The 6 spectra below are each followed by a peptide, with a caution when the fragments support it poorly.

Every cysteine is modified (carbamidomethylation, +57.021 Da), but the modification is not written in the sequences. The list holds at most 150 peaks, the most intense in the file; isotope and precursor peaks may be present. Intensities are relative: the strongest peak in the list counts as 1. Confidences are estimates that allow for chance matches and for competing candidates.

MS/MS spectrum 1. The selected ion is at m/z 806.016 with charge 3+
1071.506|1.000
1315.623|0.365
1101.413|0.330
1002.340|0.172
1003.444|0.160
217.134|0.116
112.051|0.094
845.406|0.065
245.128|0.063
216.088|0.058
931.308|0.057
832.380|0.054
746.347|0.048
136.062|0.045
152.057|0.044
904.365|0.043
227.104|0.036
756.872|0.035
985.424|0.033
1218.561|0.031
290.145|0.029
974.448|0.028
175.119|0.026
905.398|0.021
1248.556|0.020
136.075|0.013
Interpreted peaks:
m/z 175.119: y1
m/z 217.134: PF-CO internal
m/z 227.104: PE internal
m/z 245.128: PF internal
m/z 290.145: y2
m/z 746.347: y6
m/z 845.406: y7
m/z 904.365: b8-H3PO4
m/z 931.308: b7
m/z 974.448: y8
m/z 1002.340: b8
m/z 1003.444: b9-H3PO4
m/z 1071.506: y9
m/z 1101.413: b9
m/z 1218.561: y10
m/z 1315.623: y11
Best candidate: KES[Phospho]FDEDAVPFPEVNNLDDR
ID confidence: 99%
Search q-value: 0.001; From protein: Endosome-associated-trafficking regulator 1 (A0A913X798); Neutral mass: 2415.026 Da

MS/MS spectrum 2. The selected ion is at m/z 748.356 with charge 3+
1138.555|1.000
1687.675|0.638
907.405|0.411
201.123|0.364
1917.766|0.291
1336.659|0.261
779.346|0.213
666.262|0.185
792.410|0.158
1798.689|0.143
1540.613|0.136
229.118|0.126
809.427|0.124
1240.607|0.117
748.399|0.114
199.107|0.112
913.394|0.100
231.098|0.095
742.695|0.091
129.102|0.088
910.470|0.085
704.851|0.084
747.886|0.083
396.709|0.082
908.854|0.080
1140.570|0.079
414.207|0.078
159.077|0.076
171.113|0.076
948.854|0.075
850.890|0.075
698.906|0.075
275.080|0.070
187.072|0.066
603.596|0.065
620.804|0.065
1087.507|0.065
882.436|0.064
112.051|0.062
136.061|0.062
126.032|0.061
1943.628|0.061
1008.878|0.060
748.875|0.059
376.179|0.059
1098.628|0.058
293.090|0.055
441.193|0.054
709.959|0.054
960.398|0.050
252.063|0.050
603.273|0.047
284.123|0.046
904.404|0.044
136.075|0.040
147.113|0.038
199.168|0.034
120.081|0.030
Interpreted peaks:
m/z 129.102: y1-H2O
m/z 136.075: immonium Y
m/z 147.113: y1
m/z 199.107: y3^2
m/z 414.207: b4-H3PO4
m/z 666.262: b6
m/z 779.346: b7
m/z 907.405: b8
m/z 910.470: y8
m/z 1138.555: y10
m/z 1336.659: y12
Best candidate: RSST[Phospho]PGIQPTPMTNANLYSK
ID confidence: 50%
Alternatives: RSS[Phospho]TPGIQPTPMTNANLYSK 25%; RS[Phospho]STPGIQPTPMTNANLYSK 15%
The peaks do not settle the modification site.
From protein: Uncharacterized protein (A0A913X0Z1); Neutral mass: 2242.046 Da

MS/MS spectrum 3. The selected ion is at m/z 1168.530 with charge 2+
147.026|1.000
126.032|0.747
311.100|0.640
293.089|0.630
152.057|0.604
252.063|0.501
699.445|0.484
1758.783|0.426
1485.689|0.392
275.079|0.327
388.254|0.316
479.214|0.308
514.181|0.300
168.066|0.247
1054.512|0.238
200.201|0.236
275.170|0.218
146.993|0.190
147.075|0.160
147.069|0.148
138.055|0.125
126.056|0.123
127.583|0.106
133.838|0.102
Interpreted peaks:
m/z 275.170: y2
m/z 388.254: y3
m/z 479.214: b4
m/z 699.445: y6
m/z 1054.512: y9
m/z 1485.689: y13
m/z 1758.783: y16
Best candidate: LSYDVGSESESQTSS[Phospho]PTLIQK
ID confidence: 75%
Alternatives: LSYDVGSESESQTS[Phospho]SPTLIQK 10%; LSYDVGSESESQT[Phospho]SSPTLIQK 5%
The peaks do not settle the modification site.
Neutral mass: 2335.045 Da

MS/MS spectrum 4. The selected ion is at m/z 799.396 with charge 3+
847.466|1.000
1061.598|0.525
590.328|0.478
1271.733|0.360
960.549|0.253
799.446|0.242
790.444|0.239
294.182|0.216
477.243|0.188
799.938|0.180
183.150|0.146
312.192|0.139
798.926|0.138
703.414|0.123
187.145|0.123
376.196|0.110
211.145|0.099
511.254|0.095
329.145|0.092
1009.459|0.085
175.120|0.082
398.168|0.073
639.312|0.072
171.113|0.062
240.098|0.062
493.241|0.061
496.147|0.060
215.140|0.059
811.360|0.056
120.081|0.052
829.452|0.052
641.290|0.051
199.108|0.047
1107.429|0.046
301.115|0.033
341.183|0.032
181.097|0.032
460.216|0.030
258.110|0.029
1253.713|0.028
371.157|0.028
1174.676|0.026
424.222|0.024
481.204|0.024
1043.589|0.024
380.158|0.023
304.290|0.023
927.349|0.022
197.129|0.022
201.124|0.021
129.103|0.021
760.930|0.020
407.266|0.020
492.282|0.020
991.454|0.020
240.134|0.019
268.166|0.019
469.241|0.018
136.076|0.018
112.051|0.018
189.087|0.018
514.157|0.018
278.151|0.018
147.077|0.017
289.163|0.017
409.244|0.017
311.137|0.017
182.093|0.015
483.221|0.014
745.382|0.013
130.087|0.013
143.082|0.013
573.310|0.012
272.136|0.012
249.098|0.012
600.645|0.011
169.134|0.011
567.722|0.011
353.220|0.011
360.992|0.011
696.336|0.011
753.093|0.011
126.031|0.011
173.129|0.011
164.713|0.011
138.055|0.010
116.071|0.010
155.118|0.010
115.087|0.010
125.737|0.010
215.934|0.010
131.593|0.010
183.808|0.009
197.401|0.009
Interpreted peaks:
m/z 171.113: LG internal
m/z 173.129: SI-CO internal
m/z 175.120: y1
m/z 181.097: PT-H2O internal
m/z 183.150: PI-CO internal
m/z 187.145: IT-CO internal
m/z 189.087: b2
m/z 197.129: IT-H2O internal
m/z 199.108: PT internal
m/z 201.124: SI internal
m/z 211.145: PI internal
m/z 215.140: IT internal
m/z 258.110: b3-H3PO4
m/z 272.136: y2-NH3
m/z 289.163: y2
m/z 294.182: TPI-H2O internal
m/z 301.115: QGD internal
m/z 312.192: TPI internal
m/z 329.145: b4-H3PO4
m/z 371.157: GDPT internal
m/z 376.196: y3
m/z 398.168: QGDP internal
m/z 409.244: PTPI internal
m/z 460.216: y4-NH3
m/z 477.243: y4
m/z 496.147: b5-H2O
m/z 514.157: b5
m/z 590.328: y5
m/z 703.414: y6
m/z 790.444: y7
m/z 829.452: y8-H2O
m/z 847.466: y8
m/z 927.349: b9
m/z 960.549: y9
m/z 1043.589: y10-H2O
m/z 1061.598: y10
m/z 1107.429: b11-H2O
m/z 1174.676: y11
m/z 1271.733: y12
Best candidate: STS[Phospho]ASIQGDPTPITLGSIITSNR
ID confidence: 70%
Alternatives: STSAS[Phospho]IQGDPTPITLGSIITSNR 25%
The peaks do not settle the modification site.
Neutral mass: 2395.166 Da

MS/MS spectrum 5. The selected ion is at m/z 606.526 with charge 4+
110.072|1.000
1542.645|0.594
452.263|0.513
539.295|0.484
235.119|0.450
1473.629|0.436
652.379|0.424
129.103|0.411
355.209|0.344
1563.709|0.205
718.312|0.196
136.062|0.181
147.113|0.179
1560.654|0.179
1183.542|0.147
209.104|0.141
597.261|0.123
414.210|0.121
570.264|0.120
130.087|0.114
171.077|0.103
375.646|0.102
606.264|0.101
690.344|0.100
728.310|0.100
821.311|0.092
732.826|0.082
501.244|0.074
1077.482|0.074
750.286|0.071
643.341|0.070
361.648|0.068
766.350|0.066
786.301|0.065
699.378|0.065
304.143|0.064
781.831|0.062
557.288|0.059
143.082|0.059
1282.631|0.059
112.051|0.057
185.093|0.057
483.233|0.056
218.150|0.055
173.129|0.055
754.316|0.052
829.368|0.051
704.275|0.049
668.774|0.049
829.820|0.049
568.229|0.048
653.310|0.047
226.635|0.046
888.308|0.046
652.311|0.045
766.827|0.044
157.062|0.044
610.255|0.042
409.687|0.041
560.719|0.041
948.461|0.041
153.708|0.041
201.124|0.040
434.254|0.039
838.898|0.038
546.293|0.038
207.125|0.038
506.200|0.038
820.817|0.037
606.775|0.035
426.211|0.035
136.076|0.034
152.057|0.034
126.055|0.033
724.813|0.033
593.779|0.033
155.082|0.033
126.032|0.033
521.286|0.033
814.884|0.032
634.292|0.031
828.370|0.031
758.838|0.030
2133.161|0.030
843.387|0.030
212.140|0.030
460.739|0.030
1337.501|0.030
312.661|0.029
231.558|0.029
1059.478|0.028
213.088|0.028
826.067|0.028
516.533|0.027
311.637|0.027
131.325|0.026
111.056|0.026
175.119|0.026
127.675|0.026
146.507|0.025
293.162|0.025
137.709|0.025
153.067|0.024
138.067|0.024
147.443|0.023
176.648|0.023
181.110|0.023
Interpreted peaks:
m/z 110.072: immonium H
m/z 129.103: y1-H2O
m/z 130.087: y1-NH3
m/z 147.113: y1
m/z 181.110: HA-CO internal
m/z 185.093: SP internal
m/z 201.124: y2-NH3
m/z 207.125: PH-CO internal
m/z 209.104: HA internal
m/z 218.150: y2
m/z 226.635: y4^2
m/z 235.119: PH internal
m/z 355.209: y3
m/z 414.210: b4-H3PO4
m/z 434.254: y4-H2O
m/z 452.263: y4
m/z 501.244: b5-H3PO4
m/z 521.286: y5-H2O
m/z 539.295: y5
m/z 652.379: y6
m/z 786.301: b15^2
m/z 820.817: b16-H2O^2
m/z 821.311: b16-NH3^2
m/z 829.820: b16^2
m/z 888.308: b8
m/z 1077.482: b11-H3PO4
m/z 1473.629: b15-H3PO4
m/z 1560.654: b16-H3PO4
Best candidate: RTS[Phospho]SSSSDSSLHSGDSLLSPHAK
ID confidence: 20%
Alternatives: RTSS[Phospho]SSSDSSLHSGDSLLSPHAK 20%; RTSSS[Phospho]SSDSSLHSGDSLLSPHAK 15%; RTSSSSS[Phospho]DSSLHSGDSLLSPHAK 15%
The peaks do not settle the modification site.
Neutral mass: 2422.075 Da

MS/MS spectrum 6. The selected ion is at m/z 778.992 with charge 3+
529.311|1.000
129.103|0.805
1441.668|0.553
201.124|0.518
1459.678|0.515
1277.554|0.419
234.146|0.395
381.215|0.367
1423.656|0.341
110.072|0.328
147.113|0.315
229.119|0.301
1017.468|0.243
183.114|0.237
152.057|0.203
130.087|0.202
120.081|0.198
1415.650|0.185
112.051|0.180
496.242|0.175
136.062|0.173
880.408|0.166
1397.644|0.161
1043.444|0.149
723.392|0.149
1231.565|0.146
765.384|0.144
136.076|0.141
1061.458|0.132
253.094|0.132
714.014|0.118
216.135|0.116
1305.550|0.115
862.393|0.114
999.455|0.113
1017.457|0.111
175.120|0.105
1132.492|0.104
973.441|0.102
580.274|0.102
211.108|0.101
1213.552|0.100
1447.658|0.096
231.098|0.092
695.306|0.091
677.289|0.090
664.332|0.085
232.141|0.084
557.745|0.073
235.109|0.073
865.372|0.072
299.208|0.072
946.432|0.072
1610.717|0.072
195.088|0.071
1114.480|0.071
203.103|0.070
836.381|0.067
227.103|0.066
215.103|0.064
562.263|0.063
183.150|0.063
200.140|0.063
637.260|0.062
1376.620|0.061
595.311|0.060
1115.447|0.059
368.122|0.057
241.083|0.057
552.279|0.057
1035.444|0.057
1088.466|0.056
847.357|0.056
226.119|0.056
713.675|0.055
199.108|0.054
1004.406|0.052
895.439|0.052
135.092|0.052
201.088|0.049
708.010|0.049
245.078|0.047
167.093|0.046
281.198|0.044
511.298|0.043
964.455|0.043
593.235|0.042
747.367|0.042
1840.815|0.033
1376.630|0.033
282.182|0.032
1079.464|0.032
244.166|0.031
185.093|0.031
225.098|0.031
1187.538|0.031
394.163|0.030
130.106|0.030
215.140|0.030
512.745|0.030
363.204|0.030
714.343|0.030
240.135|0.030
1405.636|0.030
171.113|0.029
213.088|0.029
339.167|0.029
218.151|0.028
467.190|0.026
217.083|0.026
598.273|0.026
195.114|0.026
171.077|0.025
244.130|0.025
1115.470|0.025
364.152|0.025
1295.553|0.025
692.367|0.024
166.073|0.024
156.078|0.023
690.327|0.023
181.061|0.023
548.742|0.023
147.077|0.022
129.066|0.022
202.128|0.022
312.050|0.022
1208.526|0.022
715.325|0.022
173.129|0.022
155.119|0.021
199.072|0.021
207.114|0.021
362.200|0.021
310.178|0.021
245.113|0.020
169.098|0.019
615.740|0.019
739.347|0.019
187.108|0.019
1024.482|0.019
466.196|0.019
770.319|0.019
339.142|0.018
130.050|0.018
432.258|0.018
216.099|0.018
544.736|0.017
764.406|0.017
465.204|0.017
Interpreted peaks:
m/z 110.072: immonium H
m/z 136.076: immonium Y
m/z 175.120: y1
m/z 183.114: b2-NH3
m/z 200.140: b2
m/z 232.141: y2
m/z 281.198: b3-H2O
m/z 282.182: b3-NH3
m/z 299.208: b3
m/z 362.200: y7^2
m/z 432.258: y4
m/z 512.745: y10^2
m/z 529.311: y5
m/z 723.392: y7
m/z 895.439: y9
m/z 1024.482: y10
m/z 1208.526: y12-H2O
m/z 1295.553: y13-H3PO4
Best candidate: KAVTEY[Phospho]AVS[Phospho]SDEGDGHPTVGR
ID confidence: 35%
Alternatives: KAVTEYAVS[Phospho]S[Phospho]DEGDGHPTVGR 25%; KAVTEY[Phospho]AVSS[Phospho]DEGDGHPTVGR 15%; KAVT[Phospho]EY[Phospho]AVSSDEGDGHPTVGR 5%
The peaks do not settle the modification site.
From protein: C3H1-type domain-containing protein (A0A913XLN1); Neutral mass: 2333.954 Da

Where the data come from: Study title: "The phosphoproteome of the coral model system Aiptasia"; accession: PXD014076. Species: Exaiptasia diaphana. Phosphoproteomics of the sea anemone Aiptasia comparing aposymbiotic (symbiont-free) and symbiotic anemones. Digest: trypsin. Peaks come from MaxQuant's processed lists, in which most multiply charged fragments are given as 1+.